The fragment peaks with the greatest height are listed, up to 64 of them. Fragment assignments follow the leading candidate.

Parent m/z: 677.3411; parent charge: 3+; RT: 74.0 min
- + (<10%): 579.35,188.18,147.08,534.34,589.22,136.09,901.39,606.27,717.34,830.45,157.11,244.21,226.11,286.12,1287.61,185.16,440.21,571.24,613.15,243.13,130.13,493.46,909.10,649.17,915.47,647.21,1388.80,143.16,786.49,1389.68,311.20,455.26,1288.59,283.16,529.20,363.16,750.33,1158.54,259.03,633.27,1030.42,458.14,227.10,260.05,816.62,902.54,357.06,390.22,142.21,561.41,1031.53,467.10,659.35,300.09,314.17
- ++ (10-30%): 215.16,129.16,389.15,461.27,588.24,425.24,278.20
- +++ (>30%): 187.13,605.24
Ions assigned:
  147.08 y1 +K
  278.20 y2 +M
  425.24 y3 +F
  588.24 y4 +Y
  717.34 y5 +E
  830.45 y6 +L
  901.39 y7 +A
  1030.42 y8 +E
  1158.54 y9 +Q
  1287.61 y10 +E
  1388.80 y11 +T
  816.62 y13²⁺ +DK
  215.16 b2 +TL
  286.12 b3 +A
  129.16 y1-H2O
  187.13 a2
  136.09 immonium Y
  902.54 y7+i
  1288.59 y10+i
  1389.68 y11+i
Peptide matches: {"TLALDKTEQEALEYFMK": "very high, 99%"}
Formula: C91H144N20O30S
Calculated monoisotopic mass: 2029.0078 Da
Precursor mass error: -3.1 ppm
Bonds covered: 14 of 16
Measured neutral mass: 2029.001 Da
Residues whose order the peaks leave open: T1-L2, D5-K6

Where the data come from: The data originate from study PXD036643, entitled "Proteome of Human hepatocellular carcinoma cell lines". Derived from Homo sapiens. The protease used was trypsin. These are HCD spectra acquired on Q Exactive HF. Fragment m/z values are accurate only to about 0.5.